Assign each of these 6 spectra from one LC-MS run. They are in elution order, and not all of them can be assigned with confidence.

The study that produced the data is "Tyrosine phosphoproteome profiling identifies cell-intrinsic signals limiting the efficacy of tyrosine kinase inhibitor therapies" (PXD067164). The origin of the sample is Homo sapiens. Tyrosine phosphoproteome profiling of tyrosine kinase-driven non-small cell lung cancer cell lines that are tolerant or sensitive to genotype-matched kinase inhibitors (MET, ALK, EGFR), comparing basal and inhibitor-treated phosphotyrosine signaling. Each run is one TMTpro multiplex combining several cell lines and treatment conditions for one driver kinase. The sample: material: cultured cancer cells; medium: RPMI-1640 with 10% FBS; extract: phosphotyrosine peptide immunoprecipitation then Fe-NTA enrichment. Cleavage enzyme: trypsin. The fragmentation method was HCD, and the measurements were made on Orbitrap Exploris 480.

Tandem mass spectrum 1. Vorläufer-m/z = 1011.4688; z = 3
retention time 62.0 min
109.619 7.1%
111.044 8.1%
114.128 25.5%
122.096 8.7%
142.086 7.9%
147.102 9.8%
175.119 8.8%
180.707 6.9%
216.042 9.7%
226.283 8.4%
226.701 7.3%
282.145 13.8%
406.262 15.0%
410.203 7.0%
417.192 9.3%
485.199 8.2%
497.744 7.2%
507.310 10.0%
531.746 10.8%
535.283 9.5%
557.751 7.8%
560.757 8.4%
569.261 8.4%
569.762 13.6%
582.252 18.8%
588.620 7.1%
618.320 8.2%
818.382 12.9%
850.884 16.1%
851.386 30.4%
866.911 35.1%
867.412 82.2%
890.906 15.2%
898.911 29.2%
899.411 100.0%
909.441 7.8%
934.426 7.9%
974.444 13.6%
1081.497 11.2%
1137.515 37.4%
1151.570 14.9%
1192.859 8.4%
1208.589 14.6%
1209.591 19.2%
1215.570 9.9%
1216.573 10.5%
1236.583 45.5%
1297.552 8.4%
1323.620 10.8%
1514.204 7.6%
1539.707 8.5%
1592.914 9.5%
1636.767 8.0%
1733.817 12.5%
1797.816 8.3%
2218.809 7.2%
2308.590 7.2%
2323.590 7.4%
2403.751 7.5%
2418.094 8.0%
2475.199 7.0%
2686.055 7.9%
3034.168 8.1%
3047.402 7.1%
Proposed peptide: [+304.2071]-TTTY[+79.9663]TQGVPPSQGDLEYQM[+15.9949]STTAR
How sure: 90%
Backbone bonds with an ion: 8 of 23 | Neutral mass: 3031.385 Da | Residues the ladder does not order: T3-Y4, T5-G7, P9-D14, L15-M19, S20-A23
Labelled peaks: 1236.583 b8; 1137.515 b7; 866.911 y16-CH4SO²⁺; 851.386 b4; 898.911 y16²⁺; 1209.591 a8 M+1; 582.252 internal PPSQGD; 406.262 b1; 1151.570 y10-CH4SO; 1208.589 a8; 282.145 internal PPS; 1323.620 y12-CH4SO; 1216.573 y10 M+1; 507.310 b2; 1215.570 y10; 216.042 imm(Y(ph)); 535.283 y5; 175.119 y1; 485.199 internal PSQGD; 618.320 y6-CH4SO; 934.426 b5-H2O; 909.441 y8-CH4SO; 410.203 internal PPSQ

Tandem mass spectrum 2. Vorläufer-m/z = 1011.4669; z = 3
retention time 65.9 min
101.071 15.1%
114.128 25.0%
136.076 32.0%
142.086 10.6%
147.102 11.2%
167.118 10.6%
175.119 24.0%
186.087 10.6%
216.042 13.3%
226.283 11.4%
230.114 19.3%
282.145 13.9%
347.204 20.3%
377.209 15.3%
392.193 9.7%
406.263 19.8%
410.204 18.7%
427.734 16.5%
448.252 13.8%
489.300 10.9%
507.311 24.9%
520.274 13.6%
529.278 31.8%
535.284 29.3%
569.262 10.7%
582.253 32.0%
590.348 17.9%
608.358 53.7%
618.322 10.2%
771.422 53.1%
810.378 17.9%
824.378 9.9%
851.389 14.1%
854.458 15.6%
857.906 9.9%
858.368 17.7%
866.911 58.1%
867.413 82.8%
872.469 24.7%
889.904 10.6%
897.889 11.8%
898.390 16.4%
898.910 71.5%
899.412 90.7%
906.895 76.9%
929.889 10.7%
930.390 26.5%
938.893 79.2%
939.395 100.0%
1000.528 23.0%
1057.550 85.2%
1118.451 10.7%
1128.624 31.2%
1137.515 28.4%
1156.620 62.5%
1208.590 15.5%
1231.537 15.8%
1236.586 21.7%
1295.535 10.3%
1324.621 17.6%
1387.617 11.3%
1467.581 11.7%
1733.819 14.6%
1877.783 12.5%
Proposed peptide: [+304.2071]-TTTYTQGVPPSQGDLEY[+79.9663]QM[+15.9949]STTAR
How sure: 98%
Backbone bonds with an ion: 15 of 23 | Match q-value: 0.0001 | Neutral mass: 3031.379 Da | Residues the ladder does not order: P9-Q12, G13-D14, L15-Y17, Q18-M19, T22-A23
Labelled peaks: 939.395 y16²⁺ M+1; 1057.550 b7; 938.893 y16²⁺; 906.895 y16-CH4SO²⁺; 1156.620 b8; 608.358 b3; 771.422 b4; 582.253 internal PPSQGD; 136.076 imm(Y); 1128.624 a8; 535.284 y5; 507.311 b2; 872.469 b5; 175.119 y1; 1000.528 b6; 347.204 y3; 406.263 b1; 410.204 internal PPSQ; 810.378 y7; 590.348 b3-H2O; 1231.537 y10-CH4SO; 854.458 b5-H2O; 101.071 imm(Q); 282.145 internal PPS; 448.252 y4; 216.042 imm(Y(ph)); 1467.581 y12; 489.300 b2-H2O; 929.889 y16-H2O²⁺; 1118.451 y9-CH4SO; 1295.535 y10; 618.322 y6-CH4SO

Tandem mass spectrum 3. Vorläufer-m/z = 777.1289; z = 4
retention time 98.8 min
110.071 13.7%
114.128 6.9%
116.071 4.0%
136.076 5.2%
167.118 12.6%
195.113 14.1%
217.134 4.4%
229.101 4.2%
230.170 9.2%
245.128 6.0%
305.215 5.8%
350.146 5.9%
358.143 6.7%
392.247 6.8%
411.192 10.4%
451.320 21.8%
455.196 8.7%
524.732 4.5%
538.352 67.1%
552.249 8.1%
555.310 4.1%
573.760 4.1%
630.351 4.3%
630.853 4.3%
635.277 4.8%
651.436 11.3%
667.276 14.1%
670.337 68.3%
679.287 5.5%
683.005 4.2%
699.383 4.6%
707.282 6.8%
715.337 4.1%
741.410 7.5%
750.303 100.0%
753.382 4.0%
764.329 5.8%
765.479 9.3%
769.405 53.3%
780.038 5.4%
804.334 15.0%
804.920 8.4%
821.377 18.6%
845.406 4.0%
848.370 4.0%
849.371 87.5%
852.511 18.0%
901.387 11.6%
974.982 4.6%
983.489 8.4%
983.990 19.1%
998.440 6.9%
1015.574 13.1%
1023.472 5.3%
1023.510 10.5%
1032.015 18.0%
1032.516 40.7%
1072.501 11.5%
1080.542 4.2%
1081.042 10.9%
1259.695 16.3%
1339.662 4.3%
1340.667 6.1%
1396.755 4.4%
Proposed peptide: [+304.2071]-SY[+79.9663]DVPPPPMEPDHPFYSNISK[+304.2071]
How sure: 99%
Backbone bonds with an ion: 16 of 20 | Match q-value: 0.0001 | Neutral mass: 3104.486 Da | Residues the ladder does not order: P8-E10, P11-D12, P14-F15
Labelled peaks: 750.303 b3; 849.371 b4; 538.352 y2; 1032.516 y15²⁺ M+1; 451.320 y1; 983.990 y14²⁺ M+1; 821.377 a4; 1032.015 y15²⁺; 852.511 y5; 1259.695 y8; 667.276 internal PPMEPD; 195.113 internal PP; 110.071 imm(H); 1015.574 y6; 167.118 internal PP-CO; 651.436 y3; 1023.510 y15-NH3²⁺; 765.479 y4; 455.196 internal PPME; 983.489 y14²⁺; 804.920 y11²⁺; 552.249 internal PPPME; 392.247 b1; 707.282 internal PMEPDH; 358.143 internal PME; 245.128 internal PF; 350.146 internal PDH; 305.215 intact tag; 136.076 imm(Y); 635.277 b2; 974.982 y14-NH3²⁺; 1396.755 y9; 217.134 internal PF-CO; 630.853 y8²⁺ M+1; 630.351 y8²⁺; 229.101 internal PM; 1080.542 y16²⁺

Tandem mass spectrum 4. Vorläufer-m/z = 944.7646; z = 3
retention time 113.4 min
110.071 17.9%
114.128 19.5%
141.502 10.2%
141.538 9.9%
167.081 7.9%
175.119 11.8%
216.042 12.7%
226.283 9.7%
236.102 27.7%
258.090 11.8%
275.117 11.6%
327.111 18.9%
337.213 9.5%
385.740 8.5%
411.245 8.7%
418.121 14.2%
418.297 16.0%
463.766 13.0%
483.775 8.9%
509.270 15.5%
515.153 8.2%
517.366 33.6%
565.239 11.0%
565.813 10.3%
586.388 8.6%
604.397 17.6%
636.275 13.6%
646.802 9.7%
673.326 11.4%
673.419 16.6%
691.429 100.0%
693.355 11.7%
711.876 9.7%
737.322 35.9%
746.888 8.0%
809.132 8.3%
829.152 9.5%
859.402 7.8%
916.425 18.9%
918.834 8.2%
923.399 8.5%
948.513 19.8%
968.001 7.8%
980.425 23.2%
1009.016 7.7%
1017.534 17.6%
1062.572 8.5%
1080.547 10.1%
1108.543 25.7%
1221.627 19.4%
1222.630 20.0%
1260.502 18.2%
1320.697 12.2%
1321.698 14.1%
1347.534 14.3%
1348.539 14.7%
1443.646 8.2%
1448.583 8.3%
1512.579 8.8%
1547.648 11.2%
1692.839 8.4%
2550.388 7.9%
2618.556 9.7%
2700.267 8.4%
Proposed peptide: [+304.2071]-LVSSPC[+57.0215]C[+57.0215]IVTSTY[+79.9663]GWTANM[+15.9949]ER
How sure: 75%
Competing matches: [+304.2071]-LVSSPC[+57.0215]C[+57.0215]IVTST[+79.9663]YGWTANM[+15.9949]ER (10%); [+304.2071]-LVSSPC[+57.0215]C[+57.0215]IVTS[+79.9663]TYGWTANM[+15.9949]ER (10%)
Neutral mass: 2831.272 Da
Labelled peaks under the best match: 691.429 b4; 737.322 y6; 517.366 b2; 1108.543 b7; 980.425 y8; 1222.630 b8 M+1; 948.513 b6; 1221.627 b8; 916.425 y8-CH4SO; 1260.502 y10-CH4SO; 604.397 b3; 673.419 b4-H2O; 418.297 b1; 1348.539 y11-CH4SO M+1; 1347.534 y11-CH4SO; 418.121 internal PC[+57.0215]C[+57.0215]; 1321.698 b9 M+1; 636.275 y5; 216.042 imm(Y(ph)); 1320.697 b9; 175.119 y1; 258.090 internal PC[+57.0215]; 673.326 y6-CH4SO; 1547.648 y13-CH4SO; 565.239 y4; 1080.547 a7; 1512.579 y12; 586.388 b3-H2O; 923.399 y7; 1448.583 y12-CH4SO; 859.402 y7-CH4SO

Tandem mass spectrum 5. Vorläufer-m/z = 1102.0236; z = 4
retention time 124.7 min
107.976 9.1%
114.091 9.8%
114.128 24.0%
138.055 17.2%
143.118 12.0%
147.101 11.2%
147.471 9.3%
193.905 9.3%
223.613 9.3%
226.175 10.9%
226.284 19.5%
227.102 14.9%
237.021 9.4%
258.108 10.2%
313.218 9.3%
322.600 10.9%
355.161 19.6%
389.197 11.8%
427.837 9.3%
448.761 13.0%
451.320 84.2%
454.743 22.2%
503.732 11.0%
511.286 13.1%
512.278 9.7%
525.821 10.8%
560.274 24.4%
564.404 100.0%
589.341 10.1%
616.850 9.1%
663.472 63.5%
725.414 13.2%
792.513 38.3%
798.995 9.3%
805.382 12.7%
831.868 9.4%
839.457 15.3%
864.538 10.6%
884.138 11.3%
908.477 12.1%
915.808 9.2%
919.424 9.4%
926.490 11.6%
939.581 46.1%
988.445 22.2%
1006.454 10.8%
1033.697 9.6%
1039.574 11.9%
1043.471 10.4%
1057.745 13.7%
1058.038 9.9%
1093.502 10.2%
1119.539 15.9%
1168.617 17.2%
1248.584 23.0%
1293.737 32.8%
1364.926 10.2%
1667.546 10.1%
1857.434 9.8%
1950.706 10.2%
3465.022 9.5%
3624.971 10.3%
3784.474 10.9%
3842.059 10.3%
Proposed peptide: [+304.2071]-YGS[+79.9663]LNSLESTSSSGIGSYSTQM[+15.9949]SGTDNPEQFEVLK[+304.2071]
How sure: 70%
Competing matches: [+304.2071]-YGSLNS[+79.9663]LESTSSSGIGSYSTQM[+15.9949]SGTDNPEQFEVLK[+304.2071] (10%); [+304.2071]-Y[+79.9663]GSLNSLESTSSSGIGSYSTQM[+15.9949]SGTDNPEQFEVLK[+304.2071] (10%)
Neutral mass: 4404.065 Da
Labelled peaks under the best match: 564.404 y2; 451.320 y1; 663.472 y3; 939.581 y5; 792.513 y4; 1293.737 y8; 1248.584 b8; 988.445 b6-H2O; 355.161 internal PEQ; 1119.539 b7; 227.102 internal PE; 805.382 b4; 908.477 b6-H3PO4; 1006.454 b6; 258.108 internal EQ; 919.424 b5

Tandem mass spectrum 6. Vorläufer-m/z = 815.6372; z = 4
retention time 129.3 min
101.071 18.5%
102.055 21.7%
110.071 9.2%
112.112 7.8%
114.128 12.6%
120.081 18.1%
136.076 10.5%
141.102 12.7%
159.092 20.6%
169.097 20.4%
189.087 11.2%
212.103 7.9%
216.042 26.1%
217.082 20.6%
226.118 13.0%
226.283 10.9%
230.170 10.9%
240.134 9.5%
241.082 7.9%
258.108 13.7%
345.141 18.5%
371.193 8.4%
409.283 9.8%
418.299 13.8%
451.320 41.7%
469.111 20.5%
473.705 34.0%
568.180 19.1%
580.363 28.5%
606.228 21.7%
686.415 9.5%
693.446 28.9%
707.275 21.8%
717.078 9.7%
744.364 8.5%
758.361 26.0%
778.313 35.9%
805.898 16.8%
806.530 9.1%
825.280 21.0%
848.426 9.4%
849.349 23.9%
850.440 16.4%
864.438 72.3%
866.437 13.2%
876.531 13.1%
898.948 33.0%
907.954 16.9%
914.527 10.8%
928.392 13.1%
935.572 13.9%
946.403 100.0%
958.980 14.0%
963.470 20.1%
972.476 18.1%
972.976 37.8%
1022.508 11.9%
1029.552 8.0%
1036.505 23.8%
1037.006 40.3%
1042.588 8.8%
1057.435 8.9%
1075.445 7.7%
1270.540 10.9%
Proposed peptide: [+304.2071]-LGPGGLDDRY[+79.9663]SLVSEQLEPAATSTY[+79.9663]R
How sure: 99%
Backbone bonds with an ion: 15 of 25 | Neutral mass: 3258.520 Da | Residues the ladder does not order: G2-G5, L6-D7, R9-S11, L12-V13, S23-R26
Labelled peaks: 946.403 y8; 864.438 b13²⁺; 1037.006 b16²⁺ M+1; 972.976 b15²⁺ M+1; 778.313 y6; 473.705 y8²⁺; 898.948 b14-H2O²⁺; 216.042 imm(Y(ph)); 758.361 b11²⁺; 849.349 y7; 1036.505 b16²⁺; 707.275 y5; 102.055 imm(E); 606.228 y4; 217.082 internal SE; 169.097 internal PA; 963.470 b15-H2O²⁺; 345.141 internal SEQ; 101.071 imm(Q); 972.476 b15²⁺; 907.954 b14²⁺; 805.898 b12-H2O²⁺; 418.299 b1; 258.108 internal EQ; 928.392 y8-H2O; 141.102 internal PA-CO; 189.087 internal TS; 914.527 b7; 136.076 imm(Y); 240.134 internal PAA; 686.415 b5; 1057.435 y9-H2O; 371.193 internal EQL; 1029.552 b8; 212.103 internal GPG; 1075.445 y9